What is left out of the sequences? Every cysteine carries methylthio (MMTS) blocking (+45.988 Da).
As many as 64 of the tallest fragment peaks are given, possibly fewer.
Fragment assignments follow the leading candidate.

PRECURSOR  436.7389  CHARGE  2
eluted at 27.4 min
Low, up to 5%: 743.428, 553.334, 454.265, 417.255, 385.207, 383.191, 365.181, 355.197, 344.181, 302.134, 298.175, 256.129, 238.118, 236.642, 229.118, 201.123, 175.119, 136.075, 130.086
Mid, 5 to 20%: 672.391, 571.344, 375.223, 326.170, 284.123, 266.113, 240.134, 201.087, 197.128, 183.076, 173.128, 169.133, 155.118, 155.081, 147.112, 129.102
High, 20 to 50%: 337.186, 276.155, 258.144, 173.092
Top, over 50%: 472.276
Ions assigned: 129.10 = y1-18 | 130.09 = y1-17 | 147.11 = y1 | 169.13 = internal-VP-28 | 173.09 = a2 | 173.13 = internal-TV-28 | 183.08 = b2-18 | 197.13 = internal-VP | 201.09 = b2 | 201.12 = internal-TV | 229.12 = internal-VE | 236.64 = y4^2 | 258.14 = y2-18 | 276.16 = y2 | 284.12 = b3-18 | 298.18 = internal-TVP | 302.13 = b3 | 326.17 = internal-PVE | 375.22 = y3 | 383.19 = b4-18 | 454.27 = y4-18 | 472.28 = y4 | 553.33 = y5-18 | 571.34 = y5 | 672.39 = y6 | 743.43 = y7
Peptide: EATVPVEK
Estimated confidence: 99%
Modified residues: none; Precursor mass error: -2.1 ppm; Explained intensity: 80%; Bond coverage: 7 of 7; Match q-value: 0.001

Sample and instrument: Biological source: Marchantia polymorpha. The peptides come from proteins digested with trypsin. Acquisition: HCD on Orbitrap Exploris 480.